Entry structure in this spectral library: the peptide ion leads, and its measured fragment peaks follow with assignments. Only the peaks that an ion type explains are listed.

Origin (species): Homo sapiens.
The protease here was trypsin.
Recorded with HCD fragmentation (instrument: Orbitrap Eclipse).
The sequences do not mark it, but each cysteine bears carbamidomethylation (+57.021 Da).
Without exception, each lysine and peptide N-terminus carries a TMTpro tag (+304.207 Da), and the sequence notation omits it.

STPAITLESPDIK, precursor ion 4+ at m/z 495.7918
(185.091, 6) "internal SP"
(187.143, 18) "internal IT-CO"
(197.128, 5) "internal IT-H2O"
(213.086, 25) "internal PD"
(215.138, 14) "internal IT"
(243.133, 6) "internal LE"
(300.118, 11) "internal SPD"
(305.213, 9) "intact tag"
(326.170, 3) "internal PDI"
(330.165, 3) "internal LES"
(344.181, 5) "internal TLE"
(379.739, 3) "y4-H2O++"
(388.744, 12) "y4++"
(392.245, 9) "b1"
(431.212, 3) "internal TLES"
(432.260, 3) "y5++"
(451.319, 100) "y1"
(465.298, 4) "a2"
(475.282, 12) "b2-H2O"
(493.293, 43) "b2"
(562.350, 7) "a3"
(564.402, 25) "y2"
(633.387, 9) "a4"
(661.382, 58) "b4"
(679.429, 13) "y3"
(746.471, 4) "a5"
(774.465, 20) "b5"
(776.481, 13) "y4"
(857.501, 13) "b6-H2O"
(863.512, 4) "y5"
(875.512, 11) "b6"
Estimated confidence: almost certain

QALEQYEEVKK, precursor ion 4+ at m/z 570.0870
(136.075, 35) "Y immonium"
(240.097, 13) "internal EQ-H2O"
(241.081, 5) "internal EE-H2O"
(243.134, 5) "internal LE"
(258.108, 5) "internal EQ"
(259.092, 4) "internal EE"
(265.118, 4) "internal YE-CO"
(293.113, 6) "internal YE"
(305.214, 24) "intact tag"
(405.278, 7) "a1"
(433.273, 54) "b1"
(442.314, 32) "y2++"
(451.320, 67) "y1"
(476.315, 9) "a2"
(491.848, 19) "y3++"
(504.310, 100) "b2"
(547.364, 6) "y4-H2O++"
(556.370, 25) "y4++"
(589.399, 11) "a3"
(611.886, 6) "y5-H2O++"
(617.393, 51) "b3"
(620.891, 30) "y5++"
(702.422, 24) "y6++"
(718.441, 5) "a4"
(746.436, 32) "b4"
(757.938, 6) "y7-NH3++"
(874.494, 22) "b5"
Estimated confidence: almost certain

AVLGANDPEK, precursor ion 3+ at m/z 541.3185
(171.112, 3) "internal LG"
(185.092, 4) "internal DP-CO"
(186.087, 4) "internal AN"
(199.107, 13) "internal PE-CO"
(202.082, 4) "internal ND-CO"
(213.087, 3) "internal DP"
(227.102, 9) "internal PE"
(230.077, 10) "internal ND"
(243.108, 4) "internal GAN"
(281.679, 3) "y2-H2O++"
(301.114, 4) "internal AND"
(305.214, 21) "intact tag"
(330.206, 7) "y3-H2O++"
(339.211, 49) "y3++"
(348.256, 19) "a1"
(358.135, 6) "internal GAND"
(376.251, 62) "b1"
(447.325, 11) "a2"
(451.319, 75) "y1"
(475.319, 100) "b2"
(560.409, 6) "a3"
(562.351, 19) "y2-H2O"
(580.362, 53) "y2"
(588.403, 43) "b3"
(645.425, 58) "b4"
(677.414, 64) "y3"
(688.466, 6) "a5"
(716.462, 23) "b5"
(792.441, 4) "y4"
(830.505, 7) "b6"
(928.504, 6) "b7-NH3"
(945.530, 13) "b7"
Estimated confidence: almost certain